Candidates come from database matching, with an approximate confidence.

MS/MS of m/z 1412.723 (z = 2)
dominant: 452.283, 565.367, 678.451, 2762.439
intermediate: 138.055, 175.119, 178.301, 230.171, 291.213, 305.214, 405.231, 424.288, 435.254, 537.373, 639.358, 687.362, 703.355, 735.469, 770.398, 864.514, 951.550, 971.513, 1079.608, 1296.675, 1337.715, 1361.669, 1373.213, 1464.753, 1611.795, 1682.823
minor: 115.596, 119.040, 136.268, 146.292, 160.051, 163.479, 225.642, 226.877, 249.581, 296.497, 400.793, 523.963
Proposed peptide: [TMTpro]-FIIGESQAGEQPTQTVM[Oxidation]PGQVMR, 90% / [TMTpro]-FIIGESQAGEQPTQTVMPGQVM[Oxidation]R, 10%
Same sequence; the site is what is uncertain.
Intensity explained: 57%; Backbone bonds with an ion: 11 of 22; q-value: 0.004; Protein: Gephyrin (Gphn, Q8BUV3); Residues the ladder does not order: A8-Q11, P12-M17, P18-Q20, V21-M22
Fragment assignments (top candidate):
m/z 175.119: y1+
m/z 305.214: intact tag
m/z 405.231: y3+
m/z 424.288: a1+
m/z 452.283: b1+
m/z 537.373: a2+
m/z 565.367: b2+
m/z 678.451: b3+
m/z 687.362: y6+
m/z 735.469: b4+
m/z 770.398: y7-CH4SO+
m/z 864.514: b5+
m/z 951.550: b6+
m/z 1079.608: b7+
m/z 1296.675: y12-CH4SO+
m/z 1464.753: b11+

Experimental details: The material is from Mus musculus. The protease here was trypsin. The spectra were recorded on Orbitrap Fusion Lumos.